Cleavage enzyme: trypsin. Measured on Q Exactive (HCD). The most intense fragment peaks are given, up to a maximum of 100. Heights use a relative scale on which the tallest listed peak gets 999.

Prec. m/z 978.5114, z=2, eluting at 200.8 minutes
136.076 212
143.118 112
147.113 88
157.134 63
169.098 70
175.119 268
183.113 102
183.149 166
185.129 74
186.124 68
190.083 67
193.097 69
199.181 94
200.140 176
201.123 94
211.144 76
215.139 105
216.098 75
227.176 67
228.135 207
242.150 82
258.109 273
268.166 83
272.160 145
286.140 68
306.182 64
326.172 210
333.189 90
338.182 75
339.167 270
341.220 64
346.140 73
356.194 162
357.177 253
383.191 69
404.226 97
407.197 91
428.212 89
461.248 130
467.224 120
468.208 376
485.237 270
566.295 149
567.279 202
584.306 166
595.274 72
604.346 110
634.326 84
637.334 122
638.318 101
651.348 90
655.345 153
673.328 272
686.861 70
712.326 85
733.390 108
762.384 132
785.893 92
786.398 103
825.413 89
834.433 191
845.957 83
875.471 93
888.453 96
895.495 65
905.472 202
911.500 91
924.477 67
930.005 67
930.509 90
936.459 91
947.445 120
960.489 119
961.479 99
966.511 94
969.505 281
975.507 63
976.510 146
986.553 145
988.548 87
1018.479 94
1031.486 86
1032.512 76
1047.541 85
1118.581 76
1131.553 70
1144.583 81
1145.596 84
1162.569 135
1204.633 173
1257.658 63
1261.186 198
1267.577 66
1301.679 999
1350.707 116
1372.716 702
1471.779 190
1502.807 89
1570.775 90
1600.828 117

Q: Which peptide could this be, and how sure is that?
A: QVQEVAPSELIQQVMEK
Confidence: 0.99

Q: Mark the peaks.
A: 147.11 -> y1, 169.10 -> AP internal, 199.18 -> LI-CO internal, 200.14 -> a2, 227.18 -> LI internal, 228.14 -> b2, 242.15 -> IQ internal, 258.11 -> QE internal, 268.17 -> VAP internal, 338.18 -> b3-H2O, 339.17 -> b3-NH3, 356.19 -> b3, 357.18 -> VQE internal, 407.20 -> y3, 428.21 -> QEVA internal, 467.22 -> b4-H2O, 468.21 -> b4-NH3, 485.24 -> b4, 566.30 -> b5-H2O, 567.28 -> b5-NH3, 584.31 -> b5, 634.33 -> y5, 637.33 -> b6-H2O, 638.32 -> b6-NH3, 651.35 -> y11++, 655.35 -> b6, 686.86 -> y12++, 762.38 -> y6, 875.47 -> y7, 905.47 -> y16-H2O++, 969.51 -> prec-H2O++, 988.55 -> y8, 1204.63 -> y10, 1301.68 -> y11, 1372.72 -> y12, 1471.78 -> y13, 1600.83 -> y14

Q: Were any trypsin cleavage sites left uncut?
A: No site was missed.